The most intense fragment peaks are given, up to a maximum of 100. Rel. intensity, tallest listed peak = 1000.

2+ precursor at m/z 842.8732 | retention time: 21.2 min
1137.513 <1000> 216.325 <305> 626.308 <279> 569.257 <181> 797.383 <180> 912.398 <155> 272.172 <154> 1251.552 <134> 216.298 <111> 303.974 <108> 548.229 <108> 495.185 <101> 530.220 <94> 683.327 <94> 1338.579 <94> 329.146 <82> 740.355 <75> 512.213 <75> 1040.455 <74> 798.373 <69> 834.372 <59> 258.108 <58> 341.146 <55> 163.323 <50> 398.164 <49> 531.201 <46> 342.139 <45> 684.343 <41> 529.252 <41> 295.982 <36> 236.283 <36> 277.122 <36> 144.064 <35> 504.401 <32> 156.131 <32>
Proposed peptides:
* TSSASNPQDGGGPPC[Carbamidomethyl]PR	near certain, 99%
Elemental formula: C66H105N23O27S; Mass error: +2.8 ppm; Intensity explained: 75%; Backbone bonds with an ion: 11 of 16; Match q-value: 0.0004; Source protein: Paxillin (PXN, A0AAA9SQ71); Taxon: Bos taurus
Fragment matches:
258.108	b(3)-H2O
272.172	y(2)
329.146	b(4)-H2O
341.146	internal PQD
398.164	internal PQDG
512.213	y(10)-NH3++
529.252	y(4)
530.220	b(6)-H2O
531.201	b(6)-NH3
548.229	b(6)
569.257	y(11)++
626.308	y(5)
683.327	y(6)
740.355	y(7)
797.383	y(8)
834.372	precursor-NH3++
912.398	y(9)
1040.455	y(10)
1137.513	y(11)
1251.552	y(12)
1338.579	y(13)

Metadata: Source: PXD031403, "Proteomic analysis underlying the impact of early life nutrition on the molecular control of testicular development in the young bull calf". The biological source of the sample is Bos taurus. Sample conditions: material: testes parenchyma. Peptides were generated by digestion with trypsin. The instrument was Q Exactive, and the fragmentation method was HCD.